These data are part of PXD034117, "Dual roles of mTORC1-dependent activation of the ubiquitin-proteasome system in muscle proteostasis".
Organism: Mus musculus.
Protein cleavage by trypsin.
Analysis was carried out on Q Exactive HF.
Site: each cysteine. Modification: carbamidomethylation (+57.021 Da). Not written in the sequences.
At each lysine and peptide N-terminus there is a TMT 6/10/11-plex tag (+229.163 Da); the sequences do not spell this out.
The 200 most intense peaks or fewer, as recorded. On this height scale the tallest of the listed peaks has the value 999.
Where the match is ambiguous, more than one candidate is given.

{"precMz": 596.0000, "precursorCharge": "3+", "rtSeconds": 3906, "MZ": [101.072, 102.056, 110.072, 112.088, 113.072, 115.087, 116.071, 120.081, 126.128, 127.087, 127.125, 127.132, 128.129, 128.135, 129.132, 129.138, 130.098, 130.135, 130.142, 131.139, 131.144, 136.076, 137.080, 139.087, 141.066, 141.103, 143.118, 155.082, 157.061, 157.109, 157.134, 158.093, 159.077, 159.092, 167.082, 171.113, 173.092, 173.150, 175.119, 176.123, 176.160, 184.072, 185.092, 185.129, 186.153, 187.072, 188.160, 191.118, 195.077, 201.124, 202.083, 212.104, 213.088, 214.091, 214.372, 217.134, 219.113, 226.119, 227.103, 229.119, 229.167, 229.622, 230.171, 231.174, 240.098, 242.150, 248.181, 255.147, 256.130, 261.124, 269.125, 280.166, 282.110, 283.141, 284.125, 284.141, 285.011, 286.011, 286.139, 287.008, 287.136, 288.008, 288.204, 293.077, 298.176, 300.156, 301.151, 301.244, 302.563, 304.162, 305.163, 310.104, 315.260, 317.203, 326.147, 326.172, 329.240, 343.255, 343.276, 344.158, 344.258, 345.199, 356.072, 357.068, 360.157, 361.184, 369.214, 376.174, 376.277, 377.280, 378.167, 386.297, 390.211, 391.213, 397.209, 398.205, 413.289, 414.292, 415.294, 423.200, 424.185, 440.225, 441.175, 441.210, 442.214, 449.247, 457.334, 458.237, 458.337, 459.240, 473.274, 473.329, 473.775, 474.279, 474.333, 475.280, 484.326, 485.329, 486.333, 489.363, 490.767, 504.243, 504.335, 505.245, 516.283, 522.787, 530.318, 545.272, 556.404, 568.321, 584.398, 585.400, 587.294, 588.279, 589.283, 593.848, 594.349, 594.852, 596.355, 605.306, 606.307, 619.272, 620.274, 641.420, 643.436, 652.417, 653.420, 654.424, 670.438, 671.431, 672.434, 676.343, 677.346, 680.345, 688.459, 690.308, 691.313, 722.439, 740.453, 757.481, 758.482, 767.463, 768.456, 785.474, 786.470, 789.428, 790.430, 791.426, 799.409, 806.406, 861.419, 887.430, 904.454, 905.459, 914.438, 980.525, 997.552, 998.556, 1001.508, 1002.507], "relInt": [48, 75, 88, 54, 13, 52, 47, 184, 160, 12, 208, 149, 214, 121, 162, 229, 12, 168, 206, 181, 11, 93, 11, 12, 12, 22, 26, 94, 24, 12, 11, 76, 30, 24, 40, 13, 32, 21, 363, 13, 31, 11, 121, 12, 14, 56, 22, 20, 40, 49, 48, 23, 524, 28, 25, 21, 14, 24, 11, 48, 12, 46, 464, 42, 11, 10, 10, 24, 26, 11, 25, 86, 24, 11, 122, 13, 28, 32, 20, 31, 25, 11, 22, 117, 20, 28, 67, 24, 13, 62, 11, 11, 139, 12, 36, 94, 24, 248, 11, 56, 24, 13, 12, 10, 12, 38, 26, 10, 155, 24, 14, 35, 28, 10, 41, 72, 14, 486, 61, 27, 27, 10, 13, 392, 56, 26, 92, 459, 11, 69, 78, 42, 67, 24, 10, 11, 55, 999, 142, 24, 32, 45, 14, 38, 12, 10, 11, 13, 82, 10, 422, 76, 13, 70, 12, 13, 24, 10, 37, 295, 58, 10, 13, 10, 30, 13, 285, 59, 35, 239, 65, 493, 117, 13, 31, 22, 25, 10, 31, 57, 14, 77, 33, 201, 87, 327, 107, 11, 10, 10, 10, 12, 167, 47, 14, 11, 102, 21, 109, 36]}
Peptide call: IAAVSNPDIAFPGER - 0.99
Molecular formula: C77[13C]4H129N20[15N]O24 | Mass error: +8.8 ppm | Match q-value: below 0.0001 | From protein: Protein unc-45 homolog B (Unc45b, Q8CGY6) | Protein's organism: Mus musculus | Precursor neutral mass: 1784.978 Da
Peak labels:
102.06,Imm-E
112.09,Imm-R-NH3
120.08,Imm-F
126.13,reporter
127.09,PG-CO internal
127.13,reporter
127.13,reporter
128.13,reporter
128.14,reporter
129.13,reporter
129.14,reporter
130.14,reporter
130.14,reporter
131.14,reporter
131.14,reporter
143.12,AV-CO internal
155.08,PG internal
157.11,y1-H2O+
157.13,IA-CO internal
158.09,y1-NH3+
159.08,GE-CO internal
171.11,AV internal
175.12,y1+
176.12,y1+ 13C
184.07,SN-H2O internal
185.09,PD-CO internal
185.13,IA internal
187.07,GE internal
191.12,AF-CO internal
201.12,DI-CO internal
202.08,SN internal
212.10,NP internal
213.09,PD internal
214.09,PD internal 13C
219.11,AF internal
229.12,DI internal
230.17,whole tag
231.17,whole tag 13C
242.15,AAV internal
283.14,VSN-H2O internal
284.13,PGE internal
287.14,y2-NH3+
300.16,DIA internal
301.15,VSN internal
304.16,y2+
305.16,y2+ 13C
315.26,a1+
326.17,PDI internal
343.26,b1+
344.16,y3-NH3+
344.26,b1+ 13C
361.18,y3+
386.30,a2+
397.21,PDIA internal
398.21,VSNP internal
414.29,b2+
415.29,b2+ 13C
440.23,y4-H2O+
441.21,y4-NH3+
442.21,y4-NH3+ 13C
457.33,a3+
458.24,y4+
458.34,a3+ 13C
459.24,y4+ 13C
485.33,b3+
486.33,b3+ 13C
556.40,a4+
584.40,b4+
585.40,b4+ 13C
587.29,y5-H2O+
588.28,y5-NH3+
589.28,y5-NH3+ 13C
605.31,y5+
606.31,y5+ 13C
643.44,a5+
653.42,b5-H2O+
654.42,b5-H2O+ 13C
671.43,b5+
672.43,b5+ 13C
676.34,y6+
677.35,y6+ 13C
757.48,a6+
758.48,a6+ 13C
767.46,b6-H2O+
785.47,b6+
789.43,y7+
790.43,y7+ 13C
791.43,y7+ 13C2
887.43,y8-NH3+
904.45,y8+
905.46,y8+ 13C
980.53,b8-NH3+
997.55,b8+
998.56,b8+ 13C
1001.51,y9+
1002.51,y9+ 13C